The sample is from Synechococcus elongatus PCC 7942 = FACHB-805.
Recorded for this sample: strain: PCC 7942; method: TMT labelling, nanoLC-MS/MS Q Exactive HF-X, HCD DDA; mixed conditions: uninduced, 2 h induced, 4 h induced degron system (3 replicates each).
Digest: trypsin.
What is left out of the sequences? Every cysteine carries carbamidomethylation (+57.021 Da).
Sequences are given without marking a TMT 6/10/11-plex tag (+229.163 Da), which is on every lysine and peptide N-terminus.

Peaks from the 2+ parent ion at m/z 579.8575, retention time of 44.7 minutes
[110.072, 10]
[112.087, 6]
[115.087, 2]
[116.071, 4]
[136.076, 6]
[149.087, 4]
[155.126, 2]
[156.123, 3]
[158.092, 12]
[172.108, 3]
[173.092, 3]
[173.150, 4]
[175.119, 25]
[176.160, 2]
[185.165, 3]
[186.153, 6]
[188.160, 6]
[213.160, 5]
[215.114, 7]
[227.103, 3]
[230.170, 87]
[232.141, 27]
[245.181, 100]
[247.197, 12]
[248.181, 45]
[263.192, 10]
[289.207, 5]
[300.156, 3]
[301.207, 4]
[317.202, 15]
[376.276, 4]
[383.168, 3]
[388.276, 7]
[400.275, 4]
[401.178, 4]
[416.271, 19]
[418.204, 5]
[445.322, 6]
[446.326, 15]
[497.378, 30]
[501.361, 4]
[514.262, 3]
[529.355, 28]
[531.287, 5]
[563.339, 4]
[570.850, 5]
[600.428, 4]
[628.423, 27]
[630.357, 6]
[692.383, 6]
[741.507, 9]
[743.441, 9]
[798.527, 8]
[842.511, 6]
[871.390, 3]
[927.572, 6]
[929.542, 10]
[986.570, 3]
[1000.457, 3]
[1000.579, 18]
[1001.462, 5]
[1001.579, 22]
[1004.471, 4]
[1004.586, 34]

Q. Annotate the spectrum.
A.
m/z 175.119: y1
m/z 232.141: y2
m/z 418.204: y4
m/z 531.287: y5
m/z 630.357: y6
m/z 743.441: y7
m/z 842.511: y8
m/z 317.202: b1
m/z 416.271: b2
m/z 529.355: b3
m/z 628.423: b4
m/z 741.507: b5
m/z 798.527: b6
m/z 927.572: b7
m/z 158.092: y1-NH3
m/z 215.114: y2-NH3
m/z 401.178: y4-NH3
m/z 514.262: y5-NH3
m/z 289.207: a1
m/z 388.276: a2
m/z 501.361: a3
m/z 600.428: a4
m/z 570.850: prec-H2O++
m/z 300.156: int. LGE
m/z 112.087: R-NH3 immonium
m/z 230.170: intact tag

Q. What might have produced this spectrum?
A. SVIVLGEGR - high, 99%

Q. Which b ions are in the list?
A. b1, b2, b3, b4, b5, b6 and b7.

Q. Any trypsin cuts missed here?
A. Zero missed sites.